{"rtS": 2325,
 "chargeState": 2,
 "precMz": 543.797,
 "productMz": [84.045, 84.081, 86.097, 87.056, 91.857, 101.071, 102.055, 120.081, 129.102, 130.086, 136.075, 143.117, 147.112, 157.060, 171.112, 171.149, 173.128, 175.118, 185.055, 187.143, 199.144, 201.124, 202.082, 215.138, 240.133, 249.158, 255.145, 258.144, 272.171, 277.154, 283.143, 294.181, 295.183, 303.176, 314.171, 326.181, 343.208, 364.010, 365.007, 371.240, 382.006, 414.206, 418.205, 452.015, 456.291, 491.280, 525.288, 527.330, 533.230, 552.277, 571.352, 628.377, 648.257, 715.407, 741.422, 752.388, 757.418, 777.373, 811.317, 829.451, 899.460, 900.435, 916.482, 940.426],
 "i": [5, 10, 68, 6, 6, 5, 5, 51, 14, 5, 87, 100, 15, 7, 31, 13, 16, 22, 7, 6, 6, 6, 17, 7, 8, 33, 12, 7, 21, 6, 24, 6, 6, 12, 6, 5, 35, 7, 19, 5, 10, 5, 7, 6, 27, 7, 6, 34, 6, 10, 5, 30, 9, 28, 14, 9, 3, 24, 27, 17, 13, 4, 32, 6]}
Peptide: GISNSTAIAPR
Confidence in the match: 99%
Other contenders: none found
Modifications: none
Chemical formula: C45H79N15O16
Cleavages seen: 9 of 10
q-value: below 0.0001
Protein's organism: Saccharomyces cerevisiae
Neutral mass: 1085.579 Da
Peaks accounted for: 175.118 = y1, 272.171 = y2, 343.208 = y3, 456.291 = y4, 527.330 = y5, 628.377 = y6, 715.407 = y7, 829.451 = y8, 916.482 = y9, 171.112 = b2, 258.144 = b3, 255.145 = y2-NH3, 326.181 = y3-NH3, 899.460 = y9-NH3, 240.133 = b3-H2O, 143.117 = a2, 173.128 = internal IS-CO, 201.124 = internal IS, 202.082 = internal SN, 86.097 = Imm-L/I, 87.056 = Imm-N

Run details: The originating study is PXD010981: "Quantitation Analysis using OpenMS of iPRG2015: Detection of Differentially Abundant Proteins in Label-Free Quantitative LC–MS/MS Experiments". Species sampled: Saccharomyces cerevisiae. Recorded for this sample: strain: S288c (ATCC 204508); material: tryptic digest of whole cells with spiked-in protein digests; spike-in mixture: sample 1. Proteins were subjected to digestion with trypsin. MS2 spectra: HCD, acquired on Q Exactive.